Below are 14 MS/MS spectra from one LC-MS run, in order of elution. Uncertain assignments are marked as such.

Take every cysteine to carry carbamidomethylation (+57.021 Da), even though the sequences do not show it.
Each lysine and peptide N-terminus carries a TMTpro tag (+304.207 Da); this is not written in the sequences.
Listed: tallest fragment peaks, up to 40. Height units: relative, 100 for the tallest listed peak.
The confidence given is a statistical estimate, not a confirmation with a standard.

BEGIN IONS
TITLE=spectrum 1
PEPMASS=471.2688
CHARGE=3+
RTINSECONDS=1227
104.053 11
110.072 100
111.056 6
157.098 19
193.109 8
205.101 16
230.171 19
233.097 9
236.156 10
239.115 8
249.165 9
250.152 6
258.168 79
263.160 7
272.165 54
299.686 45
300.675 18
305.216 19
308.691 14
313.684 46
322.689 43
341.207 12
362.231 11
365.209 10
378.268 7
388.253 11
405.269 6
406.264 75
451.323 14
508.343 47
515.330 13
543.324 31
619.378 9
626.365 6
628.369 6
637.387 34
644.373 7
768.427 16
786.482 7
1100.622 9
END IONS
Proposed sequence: THTMEGK (0.99)
Annotation:
M immonium 104.053
H immonium 110.072
int. TM-CO 205.101
int. TM 233.097
int. HT 239.115
b2-H2O^2 263.160
b2^2 272.165
intact tag 305.216
b3-H2O^2 313.684
b3^2 322.689
a1 378.268
b1 406.264
y1 451.323
y2 508.343
a2 515.330
b2 543.324
y3-H2O 619.378
b3-H2O 626.365
y3 637.387
b3 644.373
y4 768.427

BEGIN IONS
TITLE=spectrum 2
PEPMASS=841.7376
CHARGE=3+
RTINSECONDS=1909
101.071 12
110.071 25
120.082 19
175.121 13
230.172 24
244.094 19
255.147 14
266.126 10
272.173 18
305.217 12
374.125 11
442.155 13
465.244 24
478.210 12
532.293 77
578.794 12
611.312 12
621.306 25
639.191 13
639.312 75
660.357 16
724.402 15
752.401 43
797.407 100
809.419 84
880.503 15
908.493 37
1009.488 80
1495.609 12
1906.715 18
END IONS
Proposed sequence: CSSIGVQDSEFPDHQPYPR (0.99)
Annotation:
Q immonium 101.071
H immonium 110.071
F immonium 120.082
y1 175.121
int. QD 244.094
y2-NH3 255.147
int. HQ 266.126
y2 272.173
intact tag 305.217
b1 465.244
int. PDHQ 478.210
y4 532.293
y9^2 578.794
a3 611.312
b3-H2O 621.306
b3 639.312
y5 660.357
a4 724.402
b4 752.401
y6 797.407
b5 809.419
b6 908.493
y8 1009.488

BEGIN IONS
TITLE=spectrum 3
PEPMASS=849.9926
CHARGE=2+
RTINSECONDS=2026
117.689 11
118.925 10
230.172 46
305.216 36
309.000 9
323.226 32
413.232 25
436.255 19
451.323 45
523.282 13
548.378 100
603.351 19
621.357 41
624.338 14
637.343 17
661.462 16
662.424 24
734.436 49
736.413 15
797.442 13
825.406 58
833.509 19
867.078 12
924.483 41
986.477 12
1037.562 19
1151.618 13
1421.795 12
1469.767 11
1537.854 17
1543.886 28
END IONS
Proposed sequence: MSTSNVLNPK (0.99)
Annotation:
intact tag 305.216
b1 436.255
y1 451.323
b2 523.282
y2 548.378
b3 624.338
y3 662.424
b5 825.406
b6 924.483
b7 1037.562
b8 1151.618

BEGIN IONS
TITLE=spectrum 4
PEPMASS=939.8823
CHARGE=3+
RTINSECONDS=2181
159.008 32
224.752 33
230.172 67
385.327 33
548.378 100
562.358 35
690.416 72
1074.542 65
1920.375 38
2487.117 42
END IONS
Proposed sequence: GSLQPPESKDDPPVTLPK (0.60) or none of these (0.40)
Annotation:
y2 548.378
b3 562.358
b4 690.416

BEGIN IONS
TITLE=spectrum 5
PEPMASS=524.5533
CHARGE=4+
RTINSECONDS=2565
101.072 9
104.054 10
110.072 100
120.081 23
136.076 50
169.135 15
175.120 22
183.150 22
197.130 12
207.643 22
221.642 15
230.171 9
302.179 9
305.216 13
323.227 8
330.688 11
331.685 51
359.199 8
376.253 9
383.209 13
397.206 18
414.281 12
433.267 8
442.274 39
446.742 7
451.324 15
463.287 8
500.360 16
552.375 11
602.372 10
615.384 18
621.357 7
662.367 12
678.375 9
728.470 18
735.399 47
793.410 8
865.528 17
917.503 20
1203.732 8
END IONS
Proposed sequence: HYGMVPIQHLDLLVR (0.99)
Annotation:
Q immonium 101.072
M immonium 104.054
H immonium 110.072
Y immonium 136.076
int. VP-CO 169.135
y1 175.120
int. VP 197.130
b1^2 221.642
intact tag 305.216
b3^2 331.685
b4^2 397.206
a1 414.281
y7^2 433.267
b1 442.274
b5^2 446.742
y4 500.360
y10^2 602.372
y5 615.384
b3 662.367
y6 728.470
b4 793.410
y7 865.528
y10 1203.732

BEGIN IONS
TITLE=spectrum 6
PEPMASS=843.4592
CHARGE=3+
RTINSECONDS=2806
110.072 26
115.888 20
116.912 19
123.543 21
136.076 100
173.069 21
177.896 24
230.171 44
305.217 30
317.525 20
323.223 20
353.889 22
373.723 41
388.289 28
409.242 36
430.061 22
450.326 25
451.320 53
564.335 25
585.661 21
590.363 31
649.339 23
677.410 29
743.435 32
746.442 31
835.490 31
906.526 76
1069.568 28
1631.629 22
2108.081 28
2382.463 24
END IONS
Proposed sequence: TASLSAAYVQGGVEFYEK (0.90)
Annotation:
Y immonium 136.076
intact tag 305.217
y1 451.320
b3 564.335
b4 677.410
y3 743.435
b5-H2O 746.442
b6 835.490
b7 906.526
b8 1069.568

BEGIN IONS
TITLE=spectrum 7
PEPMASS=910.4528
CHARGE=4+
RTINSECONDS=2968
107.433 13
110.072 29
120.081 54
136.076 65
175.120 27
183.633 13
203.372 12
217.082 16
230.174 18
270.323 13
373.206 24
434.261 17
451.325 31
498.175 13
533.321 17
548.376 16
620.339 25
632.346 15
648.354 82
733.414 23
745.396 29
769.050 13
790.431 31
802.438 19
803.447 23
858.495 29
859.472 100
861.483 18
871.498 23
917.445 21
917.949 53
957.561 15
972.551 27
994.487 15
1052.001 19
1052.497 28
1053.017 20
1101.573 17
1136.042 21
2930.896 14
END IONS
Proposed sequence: EVDPLVYNMSHEDPGNVSYSEIGGLSEQIR (0.90)
Annotation:
H immonium 110.072
Y immonium 136.076
y1 175.120
int. SE 217.082
b1 434.261
b2 533.321
y5 632.346
b3 648.354
b4 745.396
y7 802.438
b5 858.495
y8 859.472
b13^2 917.445
b6 957.561
y9 972.551
b15^2 994.487
y10 1101.573
b18-NH3^2 1136.042

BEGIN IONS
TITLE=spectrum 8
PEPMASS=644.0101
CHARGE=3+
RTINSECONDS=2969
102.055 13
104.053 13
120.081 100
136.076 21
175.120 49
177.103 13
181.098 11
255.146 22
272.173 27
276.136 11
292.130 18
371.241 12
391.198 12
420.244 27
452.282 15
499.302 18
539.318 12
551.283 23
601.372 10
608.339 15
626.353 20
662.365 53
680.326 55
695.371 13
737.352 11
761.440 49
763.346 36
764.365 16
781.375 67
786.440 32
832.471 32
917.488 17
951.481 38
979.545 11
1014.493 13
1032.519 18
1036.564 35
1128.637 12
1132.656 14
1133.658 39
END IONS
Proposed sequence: DMETIGFAVYQVPR (0.99)
Annotation:
E immonium 102.055
M immonium 104.053
F immonium 120.081
Y immonium 136.076
y1 175.120
y2-NH3 255.146
y2 272.173
int. GFA 276.136
int. YQ 292.130
y3 371.241
int. VYQ 391.198
b1 420.244
y4 499.302
b2 551.283
y5 662.365
b3 680.326
y6 761.440
b4 781.375
y7 832.471
b6 951.481
y8 979.545
y9 1036.564
Likely also present: FSSCIDMGQELLAR, 3+, precursor 644.33. Ions: b2 539.318, y5 601.372, b3 626.353, y8 917.488, b6 1014.493, y9 1032.519

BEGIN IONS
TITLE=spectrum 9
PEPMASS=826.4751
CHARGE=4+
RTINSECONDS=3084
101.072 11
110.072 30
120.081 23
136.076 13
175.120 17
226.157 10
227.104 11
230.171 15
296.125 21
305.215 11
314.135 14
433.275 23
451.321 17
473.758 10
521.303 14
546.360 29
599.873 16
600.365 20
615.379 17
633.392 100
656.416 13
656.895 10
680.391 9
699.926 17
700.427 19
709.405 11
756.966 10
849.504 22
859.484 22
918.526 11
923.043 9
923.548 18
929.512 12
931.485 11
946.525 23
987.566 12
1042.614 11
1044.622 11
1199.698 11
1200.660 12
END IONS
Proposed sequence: QLSPESLGTLQFGELSLGKEEK (0.99)
Annotation:
Q immonium 101.072
F immonium 120.081
int. PE 227.104
int. SPE-H2O 296.125
intact tag 305.215
int. SPE 314.135
b1 433.275
y1 451.321
b2 546.360
y5^2 599.873
b3-H2O 615.379
b3 633.392
y6^2 656.416
y7^2 699.926
y7^2+i 700.427
y3 709.405
y10^2 849.504
b5 859.484
a6 918.526
y11^2 923.043
y11^2+i 923.548
b6 946.525
b9-NH3 1200.660

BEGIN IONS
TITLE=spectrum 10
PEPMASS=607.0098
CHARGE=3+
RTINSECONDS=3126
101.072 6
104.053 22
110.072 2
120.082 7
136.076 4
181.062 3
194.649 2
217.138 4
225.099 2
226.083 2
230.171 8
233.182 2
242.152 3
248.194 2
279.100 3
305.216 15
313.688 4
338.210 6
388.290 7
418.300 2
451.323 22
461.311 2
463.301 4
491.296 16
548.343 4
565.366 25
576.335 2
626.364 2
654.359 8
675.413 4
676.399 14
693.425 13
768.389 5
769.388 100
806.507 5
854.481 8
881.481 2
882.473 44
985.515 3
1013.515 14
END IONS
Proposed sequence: WYDLMIQNK (0.99)
Annotation:
Q immonium 101.072
M immonium 104.053
Y immonium 136.076
int. IQ 242.152
int. YD 279.100
intact tag 305.216
y1 451.323
a1 463.301
b1 491.296
y2-NH3 548.343
y2 565.366
a2 626.364
b2 654.359
y3-H2O 675.413
y3-NH3 676.399
y3 693.425
b3 769.388
y4 806.507
a4 854.481
b4 882.473
a5 985.515
b5 1013.515

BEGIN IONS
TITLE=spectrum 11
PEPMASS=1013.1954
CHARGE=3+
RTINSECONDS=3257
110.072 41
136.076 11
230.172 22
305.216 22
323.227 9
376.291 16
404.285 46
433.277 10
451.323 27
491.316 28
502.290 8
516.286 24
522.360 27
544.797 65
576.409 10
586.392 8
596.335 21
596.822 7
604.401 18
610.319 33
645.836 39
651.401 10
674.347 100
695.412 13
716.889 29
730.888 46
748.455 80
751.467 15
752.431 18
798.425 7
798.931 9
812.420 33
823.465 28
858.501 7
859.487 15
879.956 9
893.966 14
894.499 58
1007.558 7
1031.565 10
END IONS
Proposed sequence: QYVGAAHGMAGIYYMLMQPEAK (0.99)
Annotation:
H immonium 110.072
Y immonium 136.076
intact tag 305.216
b1 433.277
y1 451.323
b7^2 516.286
y2 522.360
b8^2 544.797
b2 596.335
b9^2 610.319
b10^2 645.836
y3 651.401
b11^2 674.347
b3 695.412
b12^2 730.888
y4 748.455
b4 752.431
b13^2 812.420
b5 823.465
y5-H2O 858.501
y5-NH3 859.487
b6 894.499
y6 1007.558
b7 1031.565

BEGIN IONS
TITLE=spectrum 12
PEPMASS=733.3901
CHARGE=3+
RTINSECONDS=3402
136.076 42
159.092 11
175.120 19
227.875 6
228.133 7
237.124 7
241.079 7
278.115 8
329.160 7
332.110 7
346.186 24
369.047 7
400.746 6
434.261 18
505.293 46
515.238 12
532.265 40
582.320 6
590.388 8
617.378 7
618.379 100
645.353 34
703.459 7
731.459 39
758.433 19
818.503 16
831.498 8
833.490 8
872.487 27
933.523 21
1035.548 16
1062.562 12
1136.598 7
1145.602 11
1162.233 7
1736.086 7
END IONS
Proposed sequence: EALLSDETYNIIWGNR (0.99)
Annotation:
Y immonium 136.076
W immonium 159.092
y1 175.120
int. YN 278.115
y3-NH3 329.160
int. SDE 332.110
y3 346.186
b1 434.261
b2 505.293
y4-NH3 515.238
y4 532.265
a3 590.388
b3 618.379
y5 645.353
b4 731.459
y6 758.433
b5 818.503
y7 872.487
b6 933.523
y8 1035.548
b7 1062.562
y9 1136.598
b8-H2O 1145.602

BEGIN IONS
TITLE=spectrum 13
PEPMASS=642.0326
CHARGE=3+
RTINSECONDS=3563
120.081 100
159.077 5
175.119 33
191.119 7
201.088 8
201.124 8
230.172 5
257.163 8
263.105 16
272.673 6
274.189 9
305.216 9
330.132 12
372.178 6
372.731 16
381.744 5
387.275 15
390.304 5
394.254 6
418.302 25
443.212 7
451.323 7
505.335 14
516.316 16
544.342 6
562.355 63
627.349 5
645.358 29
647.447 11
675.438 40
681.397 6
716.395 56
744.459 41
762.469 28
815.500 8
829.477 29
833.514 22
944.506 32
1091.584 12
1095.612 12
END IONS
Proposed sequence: LSGLSAFDIAEELVR (0.99)
Annotation:
F immonium 120.081
int. SA 159.077
y1 175.119
int. AE 201.088
int. LS 201.124
y2-NH3 257.163
int. FD 263.105
y2 274.189
intact tag 305.216
int. AEE 330.132
int. EEL 372.178
y3 387.275
a1 390.304
b1 418.302
int. IAEE 443.212
b2 505.335
y4 516.316
b3-H2O 544.342
b3 562.355
y5-H2O 627.349
y5 645.358
a4 647.447
b4 675.438
y6 716.395
b5-H2O 744.459
b5 762.469
b6-H2O 815.500
y7 829.477
b6 833.514
y8 944.506
y9 1091.584
b8 1095.612

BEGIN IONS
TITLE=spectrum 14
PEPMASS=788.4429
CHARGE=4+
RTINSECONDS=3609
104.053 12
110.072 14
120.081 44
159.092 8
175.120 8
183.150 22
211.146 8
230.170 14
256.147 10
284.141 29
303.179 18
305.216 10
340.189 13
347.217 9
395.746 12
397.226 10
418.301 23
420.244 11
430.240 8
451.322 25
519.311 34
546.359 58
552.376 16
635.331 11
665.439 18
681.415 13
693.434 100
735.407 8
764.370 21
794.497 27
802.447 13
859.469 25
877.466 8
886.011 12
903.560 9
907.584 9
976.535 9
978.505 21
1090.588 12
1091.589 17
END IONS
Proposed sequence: IQFPIEMSMPWILTDHILETK (0.90)
Annotation:
M immonium 104.053
H immonium 110.072
F immonium 120.081
W immonium 159.092
int. PI-CO 183.150
int. PI 211.146
int. PW-CO 256.147
int. PW 284.141
intact tag 305.216
int. PIE 340.189
int. PWI 397.226
b1 418.301
y1 451.322
b2 546.359
y2 552.376
a3 665.439
y3 681.415
b3 693.434
y4 794.497
b5 903.560
y5 907.584

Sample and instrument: Sample from Mus musculus. The sample: material: medial prefrontal cortex. Cleavage enzyme: trypsin. The instrument used was Orbitrap Fusion Lumos.